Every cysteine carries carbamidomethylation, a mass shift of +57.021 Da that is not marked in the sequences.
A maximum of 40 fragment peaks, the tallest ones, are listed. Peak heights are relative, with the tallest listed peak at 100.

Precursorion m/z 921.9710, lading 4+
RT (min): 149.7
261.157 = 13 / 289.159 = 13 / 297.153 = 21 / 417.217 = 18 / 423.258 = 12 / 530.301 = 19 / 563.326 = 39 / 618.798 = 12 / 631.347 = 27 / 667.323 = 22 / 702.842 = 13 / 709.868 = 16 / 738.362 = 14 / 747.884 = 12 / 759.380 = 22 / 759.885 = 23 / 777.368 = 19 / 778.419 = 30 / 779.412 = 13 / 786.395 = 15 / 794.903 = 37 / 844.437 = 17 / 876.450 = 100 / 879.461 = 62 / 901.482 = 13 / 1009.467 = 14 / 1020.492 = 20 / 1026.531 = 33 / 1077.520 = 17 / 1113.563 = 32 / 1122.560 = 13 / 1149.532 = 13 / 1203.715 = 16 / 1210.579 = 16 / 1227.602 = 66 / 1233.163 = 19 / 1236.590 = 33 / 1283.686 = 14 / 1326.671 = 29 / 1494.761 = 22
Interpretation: IGNSLQDHGVTNPLAAVIFENPAVNSFTFTLQNR
How sure: secure
PTMs: none
Chemical formula: C164H254N46O51
Calculated mass: 3683.8696 Da
Mass error: -4.0 ppm
Protein: F-lectin (A0A190KRF1)
Residues: 105-138
Organism: Sparus aurata
Residues the ladder does not order: I1-N12, L14-A15, I18-N21, P22-A23, N33-R34
Assignments: 261.157 (int(IF)) | 289.159 (y2) | 417.217 (y3) | 530.301 (y4) | 618.798 (b12^2+) | 631.347 (y5) | 667.323 (b13^2+) | 747.884 (y13^2+) | 759.380 (b15^2+) | 759.885 (b15^2+ iso1) | 778.419 (y6) | 786.395 (b16-17^2+) | 794.903 (b16^2+) | 844.437 (b17^2+) | 879.461 (y7) | 1026.531 (y8) | 1113.563 (y9) | 1210.579 (y10-17) | 1227.602 (y10) | 1236.590 (b12) | 1326.671 (y11) | 1494.761 (y13)

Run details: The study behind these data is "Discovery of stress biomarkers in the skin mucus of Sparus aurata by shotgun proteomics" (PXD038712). Sample from Sparus aurata. The sample: material: skin mucus; treatment: hypoxia. Proteins were subjected to digestion with trypsin. MS instrument: Q Exactive.